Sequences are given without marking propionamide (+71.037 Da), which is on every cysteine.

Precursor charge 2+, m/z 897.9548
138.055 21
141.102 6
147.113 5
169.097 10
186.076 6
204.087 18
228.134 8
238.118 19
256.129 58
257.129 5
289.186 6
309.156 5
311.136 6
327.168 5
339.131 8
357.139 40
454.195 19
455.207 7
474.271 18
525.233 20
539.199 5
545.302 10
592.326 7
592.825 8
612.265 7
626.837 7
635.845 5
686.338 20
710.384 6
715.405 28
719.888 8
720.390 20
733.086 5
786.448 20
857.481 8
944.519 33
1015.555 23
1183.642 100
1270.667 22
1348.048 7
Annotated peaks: 147.113: y1 +K, 289.186: y3 +AA, 474.271: y5 +GQ, 545.302: y6 +A, 715.405: y8 +GL, 786.448: y9 +A, 857.481: y10 +A, 944.519: y11 +S, 1015.555: y12 +A, 1183.642: y14 +PA, 592.326: y14++, 1270.667: y15 +S, 635.845: y15++, 719.888: y17++ +PA, 357.139: b4, 454.195: b5 +P, 525.233: b6 +A, 612.265: b7 +S, 626.837: y15-H2O++, 339.131: b4-H2O, 141.102: internal AP-CO, 169.097: internal AP, 238.118: internal SAP-H2O, 256.129: internal SAP, 327.168: internal SAPA, 592.825: y14++ iso1
Proposed sequence: [-17.0265]-QSSAPASPAASAAGLAGQAAK
Posterior probability: 0.99
Modifications: cyclisation to pyroglutamate on the N-terminus
Formula: C75H123N23O28
Error: +2.4 ppm
Matched intensity: 78%
Bond coverage: 13 of 20
Order taken from the database: Q1-A4, P8-A9, G14-L15, G17-Q18

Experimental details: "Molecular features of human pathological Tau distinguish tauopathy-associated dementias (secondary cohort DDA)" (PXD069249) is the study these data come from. The specimen is from Homo sapiens. Pathological Tau was isolated from post-mortem brain tissue of people with different tauopathies to find disease-specific molecular features. This subset compares progressive supranuclear palsy, corticobasal degeneration and Pick's disease in one brain region (Brodmann area 39). Brain homogenised, sarkosyl-insoluble fraction isolated, FASP digestion with trypsin, C18 desalting; nanoLC (120 min gradient, C18) on Q Exactive, label-free DDA with HCD. Experimental condition: material: brain tissue, Brodmann area 39; extract: sarkosyl-insoluble fraction; clinical group: corticobasal degeneration. The protease here was trypsin. Fragmentation by HCD; spectra measured on Q Exactive HF.